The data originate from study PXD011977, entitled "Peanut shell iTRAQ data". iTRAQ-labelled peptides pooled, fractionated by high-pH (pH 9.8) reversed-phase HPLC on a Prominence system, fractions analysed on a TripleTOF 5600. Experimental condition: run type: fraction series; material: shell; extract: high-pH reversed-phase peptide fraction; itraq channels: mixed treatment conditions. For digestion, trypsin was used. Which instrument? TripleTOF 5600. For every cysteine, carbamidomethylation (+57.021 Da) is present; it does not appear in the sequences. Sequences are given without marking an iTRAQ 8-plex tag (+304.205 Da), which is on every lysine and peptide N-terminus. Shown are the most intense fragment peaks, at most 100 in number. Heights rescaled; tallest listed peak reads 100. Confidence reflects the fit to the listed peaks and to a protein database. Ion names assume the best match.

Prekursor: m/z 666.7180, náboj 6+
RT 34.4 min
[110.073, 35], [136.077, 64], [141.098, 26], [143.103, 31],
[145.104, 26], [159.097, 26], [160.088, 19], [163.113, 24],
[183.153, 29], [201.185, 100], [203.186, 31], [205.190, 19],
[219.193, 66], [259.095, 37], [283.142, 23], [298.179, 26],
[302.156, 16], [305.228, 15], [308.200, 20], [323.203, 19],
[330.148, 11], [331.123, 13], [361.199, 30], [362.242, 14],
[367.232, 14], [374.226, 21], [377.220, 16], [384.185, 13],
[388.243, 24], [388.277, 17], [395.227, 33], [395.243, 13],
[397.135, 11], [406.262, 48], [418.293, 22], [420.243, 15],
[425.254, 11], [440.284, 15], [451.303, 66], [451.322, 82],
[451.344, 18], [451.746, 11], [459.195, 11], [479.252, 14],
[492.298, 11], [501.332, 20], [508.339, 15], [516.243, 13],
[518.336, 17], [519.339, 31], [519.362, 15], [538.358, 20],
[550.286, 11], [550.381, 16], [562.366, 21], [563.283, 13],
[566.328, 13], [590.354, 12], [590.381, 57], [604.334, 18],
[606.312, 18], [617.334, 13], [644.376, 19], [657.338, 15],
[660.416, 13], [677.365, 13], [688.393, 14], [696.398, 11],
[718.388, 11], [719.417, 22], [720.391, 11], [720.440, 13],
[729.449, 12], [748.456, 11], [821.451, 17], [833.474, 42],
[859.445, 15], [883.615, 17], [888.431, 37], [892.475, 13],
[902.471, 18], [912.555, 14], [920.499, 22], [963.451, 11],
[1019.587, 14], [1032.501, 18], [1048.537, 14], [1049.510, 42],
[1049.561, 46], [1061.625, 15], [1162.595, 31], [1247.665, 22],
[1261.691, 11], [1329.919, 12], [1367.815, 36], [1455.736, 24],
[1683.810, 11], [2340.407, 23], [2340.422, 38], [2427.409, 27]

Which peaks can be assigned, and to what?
{"451.322": "y1 +K", "883.615": "y2 +K", "729.449": "y13+++", "748.456": "y14+++ +G", "2340.422": "y15 +P", "2427.409": "y16 +S", "1367.815": "y19++ +PPL", "406.262": "b1 +T", "519.339": "b2 +L", "590.381": "b3 +A", "719.417": "b4 +E", "833.474": "b5 +N", "920.499": "b6 +S", "1049.561": "b7 +E", "1261.691": "b9 +LV", "660.416": "y6-NH3++", "501.332": "b2-H2O", "902.471": "b6-H2O", "1032.501": "b7-NH3", "283.142": "PGQ internal", "331.123": "ENS internal", "395.227": "PPLS internal"}

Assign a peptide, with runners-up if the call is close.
{"TLAENSELVPPLSPGQEIIRPIENPIKK": "99%"}

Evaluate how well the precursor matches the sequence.
The error is -14.8 ppm relative to the theoretical m/z of 666.7279.

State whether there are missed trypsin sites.
Count: 1. Location: after K27.

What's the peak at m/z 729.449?
The peak at m/z 729.449 comes from y13+++, that is, the last 13 residues (QEIIRPIENPIKK), charge 3+.